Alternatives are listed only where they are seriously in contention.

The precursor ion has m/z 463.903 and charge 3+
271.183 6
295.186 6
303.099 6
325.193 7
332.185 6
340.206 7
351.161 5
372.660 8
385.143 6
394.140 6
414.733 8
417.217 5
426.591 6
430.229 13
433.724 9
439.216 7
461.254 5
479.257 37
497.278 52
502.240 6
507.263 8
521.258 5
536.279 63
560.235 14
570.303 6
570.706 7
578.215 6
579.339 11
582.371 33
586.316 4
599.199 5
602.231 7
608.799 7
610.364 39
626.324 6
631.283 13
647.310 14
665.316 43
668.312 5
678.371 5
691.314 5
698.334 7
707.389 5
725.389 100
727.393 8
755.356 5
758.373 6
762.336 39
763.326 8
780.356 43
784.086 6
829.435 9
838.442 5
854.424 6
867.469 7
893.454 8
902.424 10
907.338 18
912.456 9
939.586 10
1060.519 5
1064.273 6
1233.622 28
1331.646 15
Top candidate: GVRPSLDEGFQGK
Match probability: 0.99
Modifications: none | Formula: C60H96N18O20 | Monoisotopic mass: 1388.7048 Da | Bond coverage: 7 of 12 | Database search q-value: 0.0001 | Protein match: Phosphatidylserine decarboxylase proenzyme 1, mitochondrial (PSD1, A0A9W4UL96) | Protein positions: 496-508 | Neutral mass: 1388.687 Da | Stretches of unproven order: G1-V2, R3-S5, Q11-K13
Interpreted peaks:
295.186 b3-H2O
332.185 y3
479.257 y4
497.278 b5
521.258 b10-NH3 2+
536.279 y5
582.371 a6
608.799 y11-NH3 2+
610.364 b6
647.310 y6-H2O
665.316 y6
707.389 b7-H2O
725.389 b7
762.336 y7-H2O
763.326 y7-NH3
780.356 y7
854.424 b8
893.454 y8
1233.622 y11

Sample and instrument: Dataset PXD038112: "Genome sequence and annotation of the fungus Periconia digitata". The sample analysed here came from Periconia digitata. The sample: strain: Y3 (CNCM I-4278); material: mycelium. The proteins were cleaved with trypsin. Which instrument? timsTOF Pro.